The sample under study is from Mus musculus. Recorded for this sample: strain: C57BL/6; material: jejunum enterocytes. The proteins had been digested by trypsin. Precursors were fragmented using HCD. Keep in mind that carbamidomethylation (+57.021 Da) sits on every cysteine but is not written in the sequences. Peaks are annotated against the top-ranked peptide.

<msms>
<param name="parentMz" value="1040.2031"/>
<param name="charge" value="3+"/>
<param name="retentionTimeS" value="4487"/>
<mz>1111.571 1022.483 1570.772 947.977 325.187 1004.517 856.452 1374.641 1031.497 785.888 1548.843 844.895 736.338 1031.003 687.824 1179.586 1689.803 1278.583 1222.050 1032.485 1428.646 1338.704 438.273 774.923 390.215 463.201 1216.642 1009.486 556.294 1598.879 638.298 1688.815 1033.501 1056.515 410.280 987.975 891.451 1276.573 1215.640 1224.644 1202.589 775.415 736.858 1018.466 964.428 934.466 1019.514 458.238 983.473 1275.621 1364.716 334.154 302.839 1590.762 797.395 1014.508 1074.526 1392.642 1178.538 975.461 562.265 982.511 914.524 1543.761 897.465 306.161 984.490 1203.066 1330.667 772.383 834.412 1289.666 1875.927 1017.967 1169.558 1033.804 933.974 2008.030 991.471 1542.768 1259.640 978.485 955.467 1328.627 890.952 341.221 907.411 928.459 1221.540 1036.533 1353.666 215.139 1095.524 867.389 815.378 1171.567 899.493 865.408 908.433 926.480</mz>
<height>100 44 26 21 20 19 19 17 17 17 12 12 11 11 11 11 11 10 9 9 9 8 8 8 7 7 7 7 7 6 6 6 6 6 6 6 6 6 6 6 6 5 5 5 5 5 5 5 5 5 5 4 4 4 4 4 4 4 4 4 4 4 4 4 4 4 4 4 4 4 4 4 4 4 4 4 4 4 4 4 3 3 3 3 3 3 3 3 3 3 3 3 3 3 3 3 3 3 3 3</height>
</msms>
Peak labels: 458.24 (y4), 856.45 (y8), 1014.51 (y10), 1111.57 (y11), 556.29 (y11^2), 1224.64 (y12), 1338.70 (y13), 1548.84 (y15), 774.92 (y15^2), 983.47 (b8), 638.30 (b10^2), 1374.64 (b11), 687.82 (b11^2), 1570.77 (b13), 785.89 (b13^2), 834.41 (b14^2), 890.95 (b15^2), 947.98 (b16^2), 2008.03 (b17), 1004.52 (b17^2), 1542.77 (a13), 325.19 (internal-PLN), 341.22 (internal-LNI), 438.27 (internal-PLNI), 891.45 (b15^2 13C), 1543.76 (a13 13C)
ID: IYDPNHSRYEVPVPLNIPSAPLSTPEGR
Probability correct: 90%
Other contenders: none close
Mods: none
Molecular formula: C140H216N38O43
Theoretical neutral mass: 3117.5883 Da
Precursor error: -0.3 ppm
Matched intensity: 45%
Bond coverage: 11 of 27
Protein match: Sucrase-isomaltase, intestinal (Mgam, A0A571BF69)
Location: 1028-1055
Protein's organism: Mus musculus
Measured neutral mass: 3117.587 Da
Probably co-isolated: FWEVISDEHGIDPTGTYHGDSDLQLER/3 at m/z 1039.48, with 334.15 (b2), 463.20 (b3), 562.27 (b4), 1169.56 (y10), 1428.65 (b12)